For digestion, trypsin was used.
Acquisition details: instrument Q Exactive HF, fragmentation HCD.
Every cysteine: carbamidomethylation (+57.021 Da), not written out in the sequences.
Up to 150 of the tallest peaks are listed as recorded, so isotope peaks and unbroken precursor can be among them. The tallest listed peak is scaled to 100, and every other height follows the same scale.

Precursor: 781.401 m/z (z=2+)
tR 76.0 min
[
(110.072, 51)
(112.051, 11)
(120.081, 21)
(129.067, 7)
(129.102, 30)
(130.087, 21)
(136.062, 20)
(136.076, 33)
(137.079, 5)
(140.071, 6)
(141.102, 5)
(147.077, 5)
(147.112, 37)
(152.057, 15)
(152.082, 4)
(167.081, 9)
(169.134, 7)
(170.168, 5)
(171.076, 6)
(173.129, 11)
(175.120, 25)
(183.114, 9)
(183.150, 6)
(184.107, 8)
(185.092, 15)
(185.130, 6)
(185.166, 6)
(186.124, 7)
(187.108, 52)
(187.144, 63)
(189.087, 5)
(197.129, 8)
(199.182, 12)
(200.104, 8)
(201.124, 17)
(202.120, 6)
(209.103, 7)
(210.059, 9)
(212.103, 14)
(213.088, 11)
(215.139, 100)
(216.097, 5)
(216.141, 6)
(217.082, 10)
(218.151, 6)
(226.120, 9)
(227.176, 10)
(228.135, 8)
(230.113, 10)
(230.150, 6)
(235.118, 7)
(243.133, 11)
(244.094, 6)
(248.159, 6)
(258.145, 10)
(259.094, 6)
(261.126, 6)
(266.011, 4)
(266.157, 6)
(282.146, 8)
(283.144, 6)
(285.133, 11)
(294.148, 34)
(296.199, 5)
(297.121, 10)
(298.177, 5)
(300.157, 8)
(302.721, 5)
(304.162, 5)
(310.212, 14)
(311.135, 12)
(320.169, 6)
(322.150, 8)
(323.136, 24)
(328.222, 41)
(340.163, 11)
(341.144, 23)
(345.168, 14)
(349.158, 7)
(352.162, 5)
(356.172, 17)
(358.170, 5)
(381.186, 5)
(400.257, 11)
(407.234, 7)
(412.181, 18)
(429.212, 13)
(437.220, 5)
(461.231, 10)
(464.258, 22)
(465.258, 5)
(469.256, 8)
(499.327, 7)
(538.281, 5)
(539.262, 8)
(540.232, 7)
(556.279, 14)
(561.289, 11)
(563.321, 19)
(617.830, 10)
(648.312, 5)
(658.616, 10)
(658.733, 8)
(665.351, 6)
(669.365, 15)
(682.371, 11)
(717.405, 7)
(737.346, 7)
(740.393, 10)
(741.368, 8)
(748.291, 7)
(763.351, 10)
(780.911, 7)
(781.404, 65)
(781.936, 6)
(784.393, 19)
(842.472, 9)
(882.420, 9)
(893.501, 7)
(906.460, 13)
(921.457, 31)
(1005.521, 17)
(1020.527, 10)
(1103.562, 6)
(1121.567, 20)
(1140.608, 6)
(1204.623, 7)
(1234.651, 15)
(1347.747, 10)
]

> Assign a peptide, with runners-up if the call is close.
QTQAQVDEVVGIM(ox)K
Reliability: secure, 99%

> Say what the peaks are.
- 129.102: y1-H2O
- 130.087: y1-NH3
- 147.112: y1
- 202.120: a2
- 212.103: b2-H2O
- 213.088: b2-NH3
- 230.113: b2
- 230.150: y2-CH4SO
- 294.148: y2
- 340.163: b3-H2O
- 341.144: b3-NH3
- 358.170: b3
- 400.257: y4-CH4SO
- 407.234: y3
- 412.181: b4-NH3
- 429.212: b4
- 464.258: y4
- 465.258: y4 13C
- 499.327: y5-CH4SO
- 539.262: b5-H2O
- 563.321: y5
- 781.404: parent^2
- 906.460: y8
- 1005.521: y9
- 1204.623: y11